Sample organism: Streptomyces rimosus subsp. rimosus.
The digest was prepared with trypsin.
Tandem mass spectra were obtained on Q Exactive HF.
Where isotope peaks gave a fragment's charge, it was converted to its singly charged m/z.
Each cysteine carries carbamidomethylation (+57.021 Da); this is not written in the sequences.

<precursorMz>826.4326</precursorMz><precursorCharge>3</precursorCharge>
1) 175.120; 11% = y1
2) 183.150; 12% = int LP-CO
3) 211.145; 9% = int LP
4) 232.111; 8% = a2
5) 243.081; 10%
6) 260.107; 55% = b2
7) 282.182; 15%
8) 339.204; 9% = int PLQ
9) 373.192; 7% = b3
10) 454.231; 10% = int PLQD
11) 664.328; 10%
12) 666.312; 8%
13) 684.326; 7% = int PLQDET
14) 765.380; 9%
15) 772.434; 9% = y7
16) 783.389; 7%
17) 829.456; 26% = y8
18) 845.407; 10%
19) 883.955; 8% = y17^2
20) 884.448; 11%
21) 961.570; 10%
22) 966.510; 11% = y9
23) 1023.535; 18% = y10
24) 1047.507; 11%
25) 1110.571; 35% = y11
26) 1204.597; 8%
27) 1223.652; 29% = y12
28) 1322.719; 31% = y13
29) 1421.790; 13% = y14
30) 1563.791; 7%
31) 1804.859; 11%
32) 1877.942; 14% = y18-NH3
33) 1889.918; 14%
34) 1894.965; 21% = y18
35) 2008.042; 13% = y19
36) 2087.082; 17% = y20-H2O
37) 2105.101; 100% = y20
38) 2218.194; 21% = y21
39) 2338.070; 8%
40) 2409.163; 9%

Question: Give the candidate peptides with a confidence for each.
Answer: VCLPLQDETVVLSGHGPQTTIGR - confident, 99%

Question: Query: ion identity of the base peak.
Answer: The identity of the m/z 2105.101 peak is y20: the last 20 residues (PLQDETVVLSGHGPQTTIGR), charge 1+.

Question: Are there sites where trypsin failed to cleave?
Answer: Zero missed sites.

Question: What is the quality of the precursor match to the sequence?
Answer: With a calculated m/z of 826.4321, the error comes to +0.6 ppm.